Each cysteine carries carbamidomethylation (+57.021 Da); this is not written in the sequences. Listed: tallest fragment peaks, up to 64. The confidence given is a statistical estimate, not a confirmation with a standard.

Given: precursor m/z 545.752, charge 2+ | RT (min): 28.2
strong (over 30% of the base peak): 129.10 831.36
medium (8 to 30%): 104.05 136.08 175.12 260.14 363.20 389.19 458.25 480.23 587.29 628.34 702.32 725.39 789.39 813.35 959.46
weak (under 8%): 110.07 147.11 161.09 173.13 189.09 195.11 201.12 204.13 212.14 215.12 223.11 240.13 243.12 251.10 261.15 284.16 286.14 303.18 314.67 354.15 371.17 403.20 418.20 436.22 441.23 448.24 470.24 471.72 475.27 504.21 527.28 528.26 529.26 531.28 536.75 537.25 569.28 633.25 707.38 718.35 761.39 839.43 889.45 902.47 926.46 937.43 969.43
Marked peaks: 104.05 = imm. M, 175.12 = y1+, 243.12 = b2-NH3+, 260.14 = b2+, 371.17 = b3-H2O+, 389.19 = b3+, 441.23 = y3-NH3+, 458.25 = y3+, 471.72 = y7-NH3++, 480.23 = y7++, 504.21 = b4+, 536.75 = precursor-H2O++, 569.28 = y4-H2O+, 587.29 = y4+, 633.25 = b5+, 702.32 = y5+, 813.35 = y6-H2O+, 831.36 = y6+, 959.46 = y7+
Candidate: MKEDEPWR (prob. 99%)
Mods: none | Theoretical neutral mass: 1089.4913 Da | Bond coverage: 6 of 7 | Precursor neutral mass: 1089.489 Da | Order not shown by the fragments: P6-W7
Likely also present: TSLATFHEGK, 2+, precursor 545.78. Ions: 147.11 = y1+, 189.09 = b2+, 204.13 = y2+, 470.24 = y4+, 718.35 = y6+, 789.39 = y7+, 902.47 = y8+

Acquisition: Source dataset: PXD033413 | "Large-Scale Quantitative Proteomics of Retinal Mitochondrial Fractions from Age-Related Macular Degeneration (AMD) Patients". Taxon: Homo sapiens. Sample conditions: material: retinal pigment epithelium, organelle-enriched fraction; clinical group: no AMD (Minnesota Grading System stage 1). Proteolysis: trypsin. Tandem mass spectra were obtained on Orbitrap Fusion Lumos.